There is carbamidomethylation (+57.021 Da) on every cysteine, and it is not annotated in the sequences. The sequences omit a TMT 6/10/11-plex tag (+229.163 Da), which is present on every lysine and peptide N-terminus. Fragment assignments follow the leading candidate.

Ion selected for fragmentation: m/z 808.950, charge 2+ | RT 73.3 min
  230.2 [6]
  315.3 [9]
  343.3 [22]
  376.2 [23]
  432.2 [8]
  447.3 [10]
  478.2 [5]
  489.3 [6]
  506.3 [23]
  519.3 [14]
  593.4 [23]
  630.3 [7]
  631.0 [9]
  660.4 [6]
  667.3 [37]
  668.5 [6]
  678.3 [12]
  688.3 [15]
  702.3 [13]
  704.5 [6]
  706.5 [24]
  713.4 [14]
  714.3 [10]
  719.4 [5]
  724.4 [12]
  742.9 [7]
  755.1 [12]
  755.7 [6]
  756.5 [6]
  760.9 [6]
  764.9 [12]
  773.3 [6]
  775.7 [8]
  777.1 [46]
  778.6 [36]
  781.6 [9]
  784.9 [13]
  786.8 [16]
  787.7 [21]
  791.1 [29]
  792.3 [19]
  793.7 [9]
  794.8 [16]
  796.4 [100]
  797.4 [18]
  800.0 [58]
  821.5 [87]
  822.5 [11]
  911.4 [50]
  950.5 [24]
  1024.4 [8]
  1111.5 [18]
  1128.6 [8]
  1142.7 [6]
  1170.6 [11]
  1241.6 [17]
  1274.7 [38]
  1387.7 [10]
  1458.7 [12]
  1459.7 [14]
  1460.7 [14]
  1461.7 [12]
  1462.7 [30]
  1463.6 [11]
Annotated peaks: 796.4 [y(5)], 821.5 [b(5)], 800.0 [p-18(2+)], 911.4 [y(6)], 1274.7 [y(9)], 667.3 [y(4)], 706.5 [b(4)], 950.5 [b(6)], 593.4 [b(3)], 376.2 [y(1)], 506.3 [b(2)], 343.3 [b(1)], 1111.5 [y(8)], 797.4 [y(5) 13C], 1241.6 [b(9)], 688.3 [b(4)-18], 822.5 [b(5) 13C], 1170.6 [b(8)], 447.3 [y(2)], 315.3 [a(1)], 1024.4 [y(7)], 668.5 [y(4) 13C], 1142.7 [a(8)], 489.3 [b(2)-17], 478.2 [a(2)]
Best hit: IYSLN[Deamidated]EGYAK
Posterior probability: 99%
Other possibilities: none close
Modified residues: deamidation on N5
Molecular formula: C69[13C]8H119N13[15N]2O22
Theoretical neutral mass: 1615.8863 Da
Bond coverage: 8 of 9
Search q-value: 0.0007
Protein: Fructose-1,6-bisphosphatase isozyme 2 (FBP2, O00757)
Protein's organism: Homo sapiens
Observed mass: 1615.885 Da

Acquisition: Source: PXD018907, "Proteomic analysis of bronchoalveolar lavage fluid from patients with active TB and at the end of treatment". The sample material stems from Homo sapiens. Conditions of this sample: material: bronchoalveolar lavage fluid supernatant; mixed groups: active TB pretreatment and end of treatment in one TMT set; extract: albumin and IgG depleted, C18 StageTip fractionated peptides; fraction: fraction 4. Digest: trypsin. Acquisition: CID on Orbitrap Fusion Lumos. Expect fragment mass errors of up to 0.5 m/z.